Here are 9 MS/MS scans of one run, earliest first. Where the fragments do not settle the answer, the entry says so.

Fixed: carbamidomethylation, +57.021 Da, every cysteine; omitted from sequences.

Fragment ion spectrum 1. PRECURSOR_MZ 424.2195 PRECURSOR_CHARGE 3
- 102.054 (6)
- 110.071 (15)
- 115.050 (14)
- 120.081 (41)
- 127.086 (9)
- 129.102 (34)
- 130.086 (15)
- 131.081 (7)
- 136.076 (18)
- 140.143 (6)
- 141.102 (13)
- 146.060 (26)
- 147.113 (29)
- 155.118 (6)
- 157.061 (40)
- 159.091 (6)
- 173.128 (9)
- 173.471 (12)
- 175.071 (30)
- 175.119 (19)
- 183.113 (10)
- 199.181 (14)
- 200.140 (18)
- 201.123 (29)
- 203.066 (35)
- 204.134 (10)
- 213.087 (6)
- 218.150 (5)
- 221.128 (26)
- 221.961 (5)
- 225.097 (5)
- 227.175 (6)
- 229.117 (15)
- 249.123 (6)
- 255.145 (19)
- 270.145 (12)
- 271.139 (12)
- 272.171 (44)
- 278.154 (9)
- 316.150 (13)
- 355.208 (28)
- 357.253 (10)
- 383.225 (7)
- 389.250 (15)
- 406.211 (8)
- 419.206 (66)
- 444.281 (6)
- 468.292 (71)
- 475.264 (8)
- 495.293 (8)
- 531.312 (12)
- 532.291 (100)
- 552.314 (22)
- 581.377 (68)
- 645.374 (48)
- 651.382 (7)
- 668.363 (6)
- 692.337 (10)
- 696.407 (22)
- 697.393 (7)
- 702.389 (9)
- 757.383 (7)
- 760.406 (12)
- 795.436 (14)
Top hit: none found

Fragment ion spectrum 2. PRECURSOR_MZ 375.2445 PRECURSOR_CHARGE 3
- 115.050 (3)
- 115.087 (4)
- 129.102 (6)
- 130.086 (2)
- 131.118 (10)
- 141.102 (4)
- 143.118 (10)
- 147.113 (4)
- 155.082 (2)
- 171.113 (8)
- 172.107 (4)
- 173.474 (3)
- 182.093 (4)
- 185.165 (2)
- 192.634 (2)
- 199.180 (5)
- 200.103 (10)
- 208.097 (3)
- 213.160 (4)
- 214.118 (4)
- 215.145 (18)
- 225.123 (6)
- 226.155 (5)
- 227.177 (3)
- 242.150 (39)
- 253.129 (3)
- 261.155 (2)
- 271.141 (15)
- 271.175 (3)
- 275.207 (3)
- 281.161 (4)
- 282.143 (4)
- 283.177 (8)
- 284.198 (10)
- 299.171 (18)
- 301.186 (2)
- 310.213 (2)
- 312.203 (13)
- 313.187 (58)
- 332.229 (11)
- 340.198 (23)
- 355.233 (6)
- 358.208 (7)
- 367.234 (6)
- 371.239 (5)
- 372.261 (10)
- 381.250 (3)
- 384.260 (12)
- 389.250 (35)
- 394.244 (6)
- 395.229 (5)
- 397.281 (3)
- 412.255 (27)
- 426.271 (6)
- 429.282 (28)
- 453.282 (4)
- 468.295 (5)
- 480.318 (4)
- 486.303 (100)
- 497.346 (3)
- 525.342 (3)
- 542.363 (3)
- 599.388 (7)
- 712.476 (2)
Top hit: none found

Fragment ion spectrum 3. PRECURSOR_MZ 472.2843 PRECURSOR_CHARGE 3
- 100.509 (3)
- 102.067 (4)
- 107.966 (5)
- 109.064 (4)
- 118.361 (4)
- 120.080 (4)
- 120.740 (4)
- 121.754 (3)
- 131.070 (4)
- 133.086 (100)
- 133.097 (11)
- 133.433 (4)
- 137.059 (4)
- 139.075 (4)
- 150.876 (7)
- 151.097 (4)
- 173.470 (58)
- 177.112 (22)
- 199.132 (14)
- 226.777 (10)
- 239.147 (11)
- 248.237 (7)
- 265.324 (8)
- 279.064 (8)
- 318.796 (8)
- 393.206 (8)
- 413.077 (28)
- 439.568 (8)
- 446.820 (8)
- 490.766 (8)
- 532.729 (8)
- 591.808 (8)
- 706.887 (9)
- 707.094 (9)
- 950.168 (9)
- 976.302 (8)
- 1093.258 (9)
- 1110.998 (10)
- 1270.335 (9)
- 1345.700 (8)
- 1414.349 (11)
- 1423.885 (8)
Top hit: no peptide assigned

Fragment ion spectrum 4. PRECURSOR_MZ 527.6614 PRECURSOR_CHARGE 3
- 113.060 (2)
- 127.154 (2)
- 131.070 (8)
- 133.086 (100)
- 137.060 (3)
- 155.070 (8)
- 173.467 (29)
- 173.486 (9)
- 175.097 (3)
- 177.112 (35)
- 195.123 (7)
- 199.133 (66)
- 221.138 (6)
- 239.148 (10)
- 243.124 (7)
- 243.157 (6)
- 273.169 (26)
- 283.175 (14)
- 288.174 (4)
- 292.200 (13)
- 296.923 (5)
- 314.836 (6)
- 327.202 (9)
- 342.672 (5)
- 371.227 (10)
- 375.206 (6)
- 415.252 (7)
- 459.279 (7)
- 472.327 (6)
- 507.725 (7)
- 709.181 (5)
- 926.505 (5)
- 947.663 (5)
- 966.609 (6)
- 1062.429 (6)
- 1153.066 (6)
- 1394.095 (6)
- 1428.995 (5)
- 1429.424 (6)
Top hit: no reliable match

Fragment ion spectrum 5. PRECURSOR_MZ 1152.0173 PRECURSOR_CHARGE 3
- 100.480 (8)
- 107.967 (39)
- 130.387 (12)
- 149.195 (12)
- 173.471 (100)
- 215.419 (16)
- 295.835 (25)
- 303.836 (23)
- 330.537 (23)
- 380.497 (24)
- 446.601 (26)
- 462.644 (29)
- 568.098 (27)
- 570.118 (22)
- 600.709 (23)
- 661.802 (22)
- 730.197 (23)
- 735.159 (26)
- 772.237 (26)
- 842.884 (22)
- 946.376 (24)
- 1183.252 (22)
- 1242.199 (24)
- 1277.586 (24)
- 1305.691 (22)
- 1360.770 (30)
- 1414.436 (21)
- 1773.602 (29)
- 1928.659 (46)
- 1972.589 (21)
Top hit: unknown

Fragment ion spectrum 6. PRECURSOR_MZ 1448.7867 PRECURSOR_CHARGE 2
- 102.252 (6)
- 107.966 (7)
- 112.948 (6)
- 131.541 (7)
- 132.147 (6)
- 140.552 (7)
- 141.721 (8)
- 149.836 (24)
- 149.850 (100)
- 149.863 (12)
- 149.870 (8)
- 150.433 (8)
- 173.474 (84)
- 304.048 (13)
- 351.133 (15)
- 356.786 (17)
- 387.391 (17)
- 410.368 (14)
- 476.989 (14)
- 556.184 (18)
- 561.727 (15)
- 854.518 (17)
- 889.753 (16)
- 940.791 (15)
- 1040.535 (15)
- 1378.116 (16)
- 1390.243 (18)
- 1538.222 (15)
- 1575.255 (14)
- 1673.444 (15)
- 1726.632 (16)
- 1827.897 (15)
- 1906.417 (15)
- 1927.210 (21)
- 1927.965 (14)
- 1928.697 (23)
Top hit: no confident match

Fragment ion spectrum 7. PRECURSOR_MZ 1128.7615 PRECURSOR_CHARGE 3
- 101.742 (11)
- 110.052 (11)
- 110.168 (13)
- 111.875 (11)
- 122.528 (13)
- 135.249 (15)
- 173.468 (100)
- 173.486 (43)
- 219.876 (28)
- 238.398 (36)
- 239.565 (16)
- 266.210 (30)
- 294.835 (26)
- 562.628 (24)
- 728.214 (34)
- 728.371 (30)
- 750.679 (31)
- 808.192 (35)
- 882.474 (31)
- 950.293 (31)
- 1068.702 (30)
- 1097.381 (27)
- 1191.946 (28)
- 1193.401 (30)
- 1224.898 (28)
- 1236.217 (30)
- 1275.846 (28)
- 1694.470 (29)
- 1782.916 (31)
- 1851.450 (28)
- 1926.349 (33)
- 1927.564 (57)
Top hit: unknown

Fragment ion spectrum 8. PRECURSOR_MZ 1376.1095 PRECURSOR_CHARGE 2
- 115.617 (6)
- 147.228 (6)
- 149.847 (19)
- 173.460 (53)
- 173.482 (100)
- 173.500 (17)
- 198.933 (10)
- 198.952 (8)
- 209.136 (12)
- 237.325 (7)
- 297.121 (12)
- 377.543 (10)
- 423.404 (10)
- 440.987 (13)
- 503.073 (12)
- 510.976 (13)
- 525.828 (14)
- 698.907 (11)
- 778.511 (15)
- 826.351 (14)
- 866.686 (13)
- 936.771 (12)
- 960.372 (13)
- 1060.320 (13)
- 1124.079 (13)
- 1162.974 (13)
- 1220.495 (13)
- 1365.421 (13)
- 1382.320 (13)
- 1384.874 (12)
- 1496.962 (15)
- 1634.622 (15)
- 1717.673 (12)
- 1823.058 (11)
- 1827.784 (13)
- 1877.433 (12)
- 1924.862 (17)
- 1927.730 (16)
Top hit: no peptide assigned

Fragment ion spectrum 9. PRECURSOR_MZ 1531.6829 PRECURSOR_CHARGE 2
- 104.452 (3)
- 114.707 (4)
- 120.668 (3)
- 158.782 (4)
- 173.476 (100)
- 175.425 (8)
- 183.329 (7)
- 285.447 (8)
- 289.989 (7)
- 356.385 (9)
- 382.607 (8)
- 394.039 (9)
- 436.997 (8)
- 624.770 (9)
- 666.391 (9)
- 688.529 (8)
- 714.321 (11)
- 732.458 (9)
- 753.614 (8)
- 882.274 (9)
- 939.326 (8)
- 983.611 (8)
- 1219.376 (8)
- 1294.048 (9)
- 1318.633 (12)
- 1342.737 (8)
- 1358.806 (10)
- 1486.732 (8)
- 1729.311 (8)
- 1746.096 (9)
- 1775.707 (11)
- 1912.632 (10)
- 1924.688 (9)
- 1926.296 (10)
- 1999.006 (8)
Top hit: unknown

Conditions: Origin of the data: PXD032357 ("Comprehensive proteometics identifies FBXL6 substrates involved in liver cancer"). Material from Mus musculus was analysed. Cleavage enzyme: trypsin. Which instrument and fragmentation? Orbitrap Fusion and HCD.